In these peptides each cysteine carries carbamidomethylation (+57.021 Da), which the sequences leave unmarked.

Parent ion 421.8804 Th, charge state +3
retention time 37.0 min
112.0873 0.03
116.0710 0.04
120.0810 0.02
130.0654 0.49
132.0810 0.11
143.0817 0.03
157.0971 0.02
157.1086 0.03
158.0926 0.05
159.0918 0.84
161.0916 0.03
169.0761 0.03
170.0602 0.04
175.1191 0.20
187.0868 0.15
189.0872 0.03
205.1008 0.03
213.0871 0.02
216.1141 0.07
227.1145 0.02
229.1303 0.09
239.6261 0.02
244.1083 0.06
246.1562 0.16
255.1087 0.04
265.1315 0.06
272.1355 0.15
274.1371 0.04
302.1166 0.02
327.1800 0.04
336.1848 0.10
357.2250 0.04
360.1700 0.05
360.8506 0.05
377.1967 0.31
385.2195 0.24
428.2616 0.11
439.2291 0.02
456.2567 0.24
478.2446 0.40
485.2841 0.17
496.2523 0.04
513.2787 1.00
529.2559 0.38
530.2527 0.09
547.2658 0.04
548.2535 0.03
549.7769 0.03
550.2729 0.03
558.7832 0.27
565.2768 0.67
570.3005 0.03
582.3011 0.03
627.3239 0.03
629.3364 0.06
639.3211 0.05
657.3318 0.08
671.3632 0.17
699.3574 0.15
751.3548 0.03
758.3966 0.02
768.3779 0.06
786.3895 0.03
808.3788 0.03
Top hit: RDLAGWSTMAR
Certainty: 0.99
Elemental formula: C53H86N18O16S
Calculated monoisotopic mass: 1262.6190 Da
Share of listed intensity explained: 71%
From protein: Ankyrin repeat and death domain-containing protein 1A (ANKDD1A, Q495B1)
Species: Homo sapiens
Residues whose order the peaks leave open: R1-D2
Fragment assignments:
112.0873 0.03 [R-NH3 immonium]
116.0710 0.04 [?]
120.0810 0.02 [?]
130.0654 0.49 [?]
132.0810 0.11 [?]
143.0817 0.03 [?]
157.0971 0.02 [?]
157.1086 0.03 [y1-H2O+]
158.0926 0.05 [y1-NH3+]
159.0918 0.84 [W immonium]
161.0916 0.03 [int(ST-CO)]
169.0761 0.03 [?]
170.0602 0.04 [?]
175.1191 0.20 [y1+]
187.0868 0.15 [?]
189.0872 0.03 [int(ST)]
205.1008 0.03 [?]
213.0871 0.02 [?]
216.1141 0.07 [int(GW-CO)]
227.1145 0.02 [?]
229.1303 0.09 [y2-NH3+]
239.6261 0.02 [y4++]
244.1083 0.06 [int(GW)]
246.1562 0.16 [y2+]
255.1087 0.04 [b2-NH3+]
265.1315 0.06 [?]
272.1355 0.15 [b2+]
274.1371 0.04 [y5-H2O++]
302.1166 0.02 [?]
327.1800 0.04 [?]
336.1848 0.10 [?]
357.2250 0.04 [a3+]
360.1700 0.05 [y3-NH3+]
360.8506 0.05 [?]
377.1967 0.31 [y3+]
385.2195 0.24 [b3+]
428.2616 0.11 [a4+]
439.2291 0.02 [b4-NH3+]
456.2567 0.24 [b4+]
478.2446 0.40 [y4+]
485.2841 0.17 [a5+]
496.2523 0.04 [b5-NH3+]
513.2787 1.00 [b5+]
529.2559 0.38 [?]
530.2527 0.09 [?]
547.2658 0.04 [y5-H2O+]
548.2535 0.03 [y5-NH3+]
549.7769 0.03 [?]
550.2729 0.03 [?]
558.7832 0.27 [?]
565.2768 0.67 [y5+]
570.3005 0.03 [?]
582.3011 0.03 [?]
627.3239 0.03 [?]
629.3364 0.06 [?]
639.3211 0.05 [?]
657.3318 0.08 [?]
671.3632 0.17 [a6+]
699.3574 0.15 [b6+]
751.3548 0.03 [y6+]
758.3966 0.02 [a7+]
768.3779 0.06 [b7-H2O+]
786.3895 0.03 [b7+]
808.3788 0.03 [y7+]

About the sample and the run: The specimen is from Homo sapiens. Digestion was done with trypsin. MS/MS fragmentation: HCD.